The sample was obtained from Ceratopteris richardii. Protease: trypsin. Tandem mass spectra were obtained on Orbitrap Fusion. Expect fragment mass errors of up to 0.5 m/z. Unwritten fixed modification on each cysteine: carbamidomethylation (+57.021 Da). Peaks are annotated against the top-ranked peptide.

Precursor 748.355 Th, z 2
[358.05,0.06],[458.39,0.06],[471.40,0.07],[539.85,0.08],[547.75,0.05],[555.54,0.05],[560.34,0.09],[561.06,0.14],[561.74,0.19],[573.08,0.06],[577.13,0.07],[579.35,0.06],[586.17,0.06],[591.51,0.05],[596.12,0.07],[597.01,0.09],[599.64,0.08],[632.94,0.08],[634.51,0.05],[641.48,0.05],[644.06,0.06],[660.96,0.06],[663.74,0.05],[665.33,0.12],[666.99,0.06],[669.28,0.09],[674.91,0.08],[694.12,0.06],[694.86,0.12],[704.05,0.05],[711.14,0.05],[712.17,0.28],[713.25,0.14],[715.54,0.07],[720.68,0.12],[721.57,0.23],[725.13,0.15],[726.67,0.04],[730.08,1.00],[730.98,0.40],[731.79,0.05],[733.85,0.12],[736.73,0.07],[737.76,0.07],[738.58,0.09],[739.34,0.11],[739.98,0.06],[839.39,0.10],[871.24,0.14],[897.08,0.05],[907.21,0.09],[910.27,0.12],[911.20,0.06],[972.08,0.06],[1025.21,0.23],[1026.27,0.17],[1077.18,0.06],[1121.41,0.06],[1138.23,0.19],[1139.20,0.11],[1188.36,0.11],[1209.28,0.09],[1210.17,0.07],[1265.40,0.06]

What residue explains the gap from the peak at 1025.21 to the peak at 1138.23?
Between the peaks lies a gap of 113.02, matching leucine or isoleucine (L/I), for which the residue mass is 113.08.

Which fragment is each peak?
y7 at 725.13, y8 +N at 839.39, y9 +A at 910.27, y10 +D at 1025.21, y11 +L at 1138.23, y12 +A at 1209.28, y13++ +Q at 669.28, b6 at 586.17, y11-NH3 at 1121.41, precursor-H2O++ at 739.34, y9 iso1 at 911.20, y10 iso1 at 1026.27, y11 iso1 at 1139.20, y12 iso1 at 1210.17

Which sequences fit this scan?
1. TGQALDANDFSAASK (confidence 99%)

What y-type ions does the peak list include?
y7, y8, y9, y10, y11, y12 and y13.

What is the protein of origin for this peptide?
Maintenance of Photosystem II under High light 2 C-terminal domain-containing protein (KP509_30G065600, A0A8T2R472), residues 123 to 137.

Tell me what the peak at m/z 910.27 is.
The peak at m/z 910.27 comes from y9, that is, the last 9 residues (ANDFSAASK), charge 1+.